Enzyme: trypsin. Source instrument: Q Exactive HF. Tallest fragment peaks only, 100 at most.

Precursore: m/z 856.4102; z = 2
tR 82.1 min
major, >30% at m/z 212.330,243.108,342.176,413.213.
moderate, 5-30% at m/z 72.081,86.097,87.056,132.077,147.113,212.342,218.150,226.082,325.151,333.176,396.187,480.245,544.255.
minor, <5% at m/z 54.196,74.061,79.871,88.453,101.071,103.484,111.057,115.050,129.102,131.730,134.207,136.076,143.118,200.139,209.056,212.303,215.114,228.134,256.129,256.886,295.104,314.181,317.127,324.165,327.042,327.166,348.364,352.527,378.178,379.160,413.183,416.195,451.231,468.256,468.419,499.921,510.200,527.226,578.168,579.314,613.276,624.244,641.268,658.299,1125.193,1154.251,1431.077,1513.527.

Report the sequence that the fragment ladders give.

The precursor, m/z 856.4102 with charge state 2+, has neutral mass 1710.806 Da.

y ladder as read from the C-terminus, with water plus a proton (19.018) as the base:
y1 147.113: +128.095 = K
y2 218.150: +71.037 = A
y3 333.176: +115.026 = D
y4 480.245: +147.069 = F
y5 579.314: +99.069 = V
The gap from the last y ion to the whole peptide (MH+) is 1132.50, which corresponds to a stretch that the mass alone does not identify

Start at 1.007 (a proton) and follow the b series from the N-terminus:
b2 243.108: +242.101 = a mass that would fit N + Q
b3 342.176: +99.068 = V
b4 413.213: +71.037 = A
b5 544.255: +131.042 = M
b6 658.299: +114.044 = N

b 658.299 plus y 579.314 differs from the neutral mass plus two protons by 475.21 = a stretch that the mass alone does not identify

Together the steps give {242.101}VAMN{475.21}VFDAK, with each open stretch written as its mass.

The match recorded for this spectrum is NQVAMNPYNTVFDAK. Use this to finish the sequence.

NQ accounts for the 242.101 gap (calc. 242.102).
PYNT accounts for the 475.21 gap (calc. 475.207).
The whole peptide comes to 1710.804 Da, against 1710.806 measured.

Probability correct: 99%
What each peak is: 72.081 (imm. V) | 74.061 (imm. T) | 87.056 (a1) | 101.071 (imm. Q) | 129.102 (y1-H2O) | 136.076 (imm. Y) | 147.113 (y1) | 200.139 (y2-H2O) | 215.114 (a2) | 218.150 (y2) | 226.082 (b2-NH3) | 228.134 (internal QV) | 243.108 (b2) | 314.181 (a3) | 317.127 (internal AMN) | 324.165 (b3-H2O) | 325.151 (b3-NH3) | 333.176 (y3) | 342.176 (b3) | 379.160 (internal YNT) | 396.187 (b4-NH3) | 413.213 (b4) | 416.195 (internal VAMN) | 480.245 (y4) | 527.226 (b5-NH3) | 544.255 (b5) | 579.314 (y5) | 641.268 (b6-NH3) | 658.299 (b6)